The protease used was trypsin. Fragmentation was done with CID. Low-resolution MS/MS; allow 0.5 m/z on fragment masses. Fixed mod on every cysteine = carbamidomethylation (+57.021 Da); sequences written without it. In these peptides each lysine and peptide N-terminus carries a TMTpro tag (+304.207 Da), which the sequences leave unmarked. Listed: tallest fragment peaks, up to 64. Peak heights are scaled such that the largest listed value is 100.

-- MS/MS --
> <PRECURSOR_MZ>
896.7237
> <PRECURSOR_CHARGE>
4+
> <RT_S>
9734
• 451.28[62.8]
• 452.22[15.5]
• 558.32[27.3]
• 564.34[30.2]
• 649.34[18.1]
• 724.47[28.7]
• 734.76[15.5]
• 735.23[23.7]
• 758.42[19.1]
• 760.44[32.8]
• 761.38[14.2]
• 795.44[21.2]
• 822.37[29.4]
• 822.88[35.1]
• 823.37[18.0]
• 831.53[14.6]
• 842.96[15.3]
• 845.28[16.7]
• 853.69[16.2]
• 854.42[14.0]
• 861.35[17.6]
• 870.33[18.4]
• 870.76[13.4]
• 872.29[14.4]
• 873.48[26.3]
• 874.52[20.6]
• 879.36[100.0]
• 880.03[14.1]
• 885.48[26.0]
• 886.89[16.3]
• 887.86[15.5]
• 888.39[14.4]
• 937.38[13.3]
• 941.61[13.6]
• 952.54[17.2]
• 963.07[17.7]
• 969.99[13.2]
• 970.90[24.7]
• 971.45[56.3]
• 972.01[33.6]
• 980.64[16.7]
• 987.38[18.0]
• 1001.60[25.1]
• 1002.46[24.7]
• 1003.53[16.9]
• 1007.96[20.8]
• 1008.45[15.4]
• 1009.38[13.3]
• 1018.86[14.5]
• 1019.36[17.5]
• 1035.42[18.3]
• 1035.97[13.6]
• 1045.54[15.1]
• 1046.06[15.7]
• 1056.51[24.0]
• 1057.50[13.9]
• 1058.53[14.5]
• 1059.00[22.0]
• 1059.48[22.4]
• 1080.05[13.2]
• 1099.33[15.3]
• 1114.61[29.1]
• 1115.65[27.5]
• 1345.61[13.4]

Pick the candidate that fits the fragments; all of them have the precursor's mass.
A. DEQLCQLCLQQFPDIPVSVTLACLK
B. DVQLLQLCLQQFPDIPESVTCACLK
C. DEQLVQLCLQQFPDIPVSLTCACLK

DVQLLQLCLQQFPDIPESVTCACLK, choice B.

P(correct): 0.99
Peak labels:
* 451.28 = y1
* 971.45 = y14^2
* 760.44 = b4
* 564.34 = y2
* 1114.61 = b7
* 724.47 = y3
* 873.48 = b5
* 1001.60 = b6
* 1056.51 = y6
* 1059.00 = b15^2
* 795.44 = y4
* 452.22 = y1 iso1
* 1099.33 = y16^2
* 761.38 = b4 iso1
* 1057.50 = y6 iso1